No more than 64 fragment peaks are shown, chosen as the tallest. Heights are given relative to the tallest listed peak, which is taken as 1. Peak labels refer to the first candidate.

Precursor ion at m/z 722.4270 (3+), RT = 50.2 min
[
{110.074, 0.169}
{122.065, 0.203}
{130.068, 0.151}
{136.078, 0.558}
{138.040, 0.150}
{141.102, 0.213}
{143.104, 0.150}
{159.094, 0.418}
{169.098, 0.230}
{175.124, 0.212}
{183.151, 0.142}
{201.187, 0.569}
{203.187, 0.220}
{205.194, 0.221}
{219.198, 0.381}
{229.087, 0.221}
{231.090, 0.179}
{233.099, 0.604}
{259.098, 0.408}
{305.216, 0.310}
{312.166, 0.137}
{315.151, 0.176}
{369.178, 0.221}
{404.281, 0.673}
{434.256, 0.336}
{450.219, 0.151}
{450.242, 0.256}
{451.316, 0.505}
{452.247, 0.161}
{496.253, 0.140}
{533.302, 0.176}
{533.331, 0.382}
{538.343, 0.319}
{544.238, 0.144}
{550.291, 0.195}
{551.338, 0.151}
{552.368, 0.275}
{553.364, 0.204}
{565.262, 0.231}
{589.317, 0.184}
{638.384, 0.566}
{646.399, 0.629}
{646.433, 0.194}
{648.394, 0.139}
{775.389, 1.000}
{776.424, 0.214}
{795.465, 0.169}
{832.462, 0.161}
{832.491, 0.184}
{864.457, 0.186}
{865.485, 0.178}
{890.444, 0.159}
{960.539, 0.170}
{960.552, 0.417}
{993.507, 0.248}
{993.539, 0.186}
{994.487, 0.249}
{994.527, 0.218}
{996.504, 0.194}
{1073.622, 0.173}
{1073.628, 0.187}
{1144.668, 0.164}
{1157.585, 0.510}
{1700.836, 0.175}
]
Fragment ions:
m/z 159.094: W immonium
m/z 305.216: whole tag
m/z 434.256: b1+
m/z 451.316: y1+
m/z 533.331: b2+
m/z 552.368: y2+
m/z 646.399: b3+
m/z 648.394: y3-H2O+
m/z 795.465: y4+
m/z 832.491: b4+
m/z 960.539: b5+
m/z 1073.628: b6+
m/z 1144.668: b7+
Sequence: [iTRAQ8plex]-EVLWQIALLENTK[iTRAQ8plex], 0.99
Modifications: an iTRAQ 8-plex tag on the N-terminus and an iTRAQ 8-plex tag on K13; Chemical formula: C86[13C]14H165N23[15N]2O27; Monoisotopic mass: 2164.2717 Da; Intensity explained: 22%; Neutral mass: 2164.259 Da; Order taken from the database: E10-N11

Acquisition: Organism: Arachis hypogaea. Digestion was done with trypsin. The peptides were measured on TripleTOF 5600.